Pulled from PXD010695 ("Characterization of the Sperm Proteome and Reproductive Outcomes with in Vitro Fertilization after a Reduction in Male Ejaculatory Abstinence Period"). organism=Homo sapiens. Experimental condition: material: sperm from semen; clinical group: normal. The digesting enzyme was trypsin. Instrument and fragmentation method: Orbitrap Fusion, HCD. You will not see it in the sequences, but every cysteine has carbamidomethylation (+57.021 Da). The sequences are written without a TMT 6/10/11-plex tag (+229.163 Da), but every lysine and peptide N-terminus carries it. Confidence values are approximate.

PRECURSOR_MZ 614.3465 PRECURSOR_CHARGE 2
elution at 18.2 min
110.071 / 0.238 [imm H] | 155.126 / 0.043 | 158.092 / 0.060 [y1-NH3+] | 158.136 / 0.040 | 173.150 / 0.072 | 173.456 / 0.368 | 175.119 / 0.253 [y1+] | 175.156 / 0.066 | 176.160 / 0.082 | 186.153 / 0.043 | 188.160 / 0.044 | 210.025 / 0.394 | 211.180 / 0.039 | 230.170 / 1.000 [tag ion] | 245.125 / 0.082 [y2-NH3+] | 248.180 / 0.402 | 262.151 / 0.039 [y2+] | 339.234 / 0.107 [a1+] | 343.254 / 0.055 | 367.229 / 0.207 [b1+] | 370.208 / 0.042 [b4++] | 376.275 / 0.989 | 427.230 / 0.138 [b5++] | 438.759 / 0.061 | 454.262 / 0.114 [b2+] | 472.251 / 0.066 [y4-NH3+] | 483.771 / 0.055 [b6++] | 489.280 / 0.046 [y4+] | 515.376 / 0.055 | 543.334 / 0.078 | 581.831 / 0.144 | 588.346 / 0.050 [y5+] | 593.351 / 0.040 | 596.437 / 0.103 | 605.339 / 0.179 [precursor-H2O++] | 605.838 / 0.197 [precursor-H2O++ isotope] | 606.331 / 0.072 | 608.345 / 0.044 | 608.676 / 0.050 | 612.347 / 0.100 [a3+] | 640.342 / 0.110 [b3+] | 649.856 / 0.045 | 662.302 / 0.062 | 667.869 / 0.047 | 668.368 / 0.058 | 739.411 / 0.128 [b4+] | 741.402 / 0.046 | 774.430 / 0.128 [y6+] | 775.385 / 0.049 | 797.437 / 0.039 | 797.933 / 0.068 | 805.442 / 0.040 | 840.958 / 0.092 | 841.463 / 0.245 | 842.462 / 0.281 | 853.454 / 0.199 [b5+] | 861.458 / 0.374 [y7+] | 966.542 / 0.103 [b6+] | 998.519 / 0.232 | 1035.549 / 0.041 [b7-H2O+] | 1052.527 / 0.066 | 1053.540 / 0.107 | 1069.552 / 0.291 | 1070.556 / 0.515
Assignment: HSWVNLSR [99%]
PTMs: only the fixed ones; Elemental formula: C52[13C]4H87N16[15N]O14; Calculated monoisotopic mass: 1226.6723 Da; Precursor mass error: +5.0 ppm; Share of listed intensity explained: 42%; Cleavages seen: 7 of 7; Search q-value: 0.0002; Source protein: Tektin-like protein 1 (TEKTL1, Q8IYK2); Precursor neutral mass: 1226.678 Da; Residues the ladder does not order: none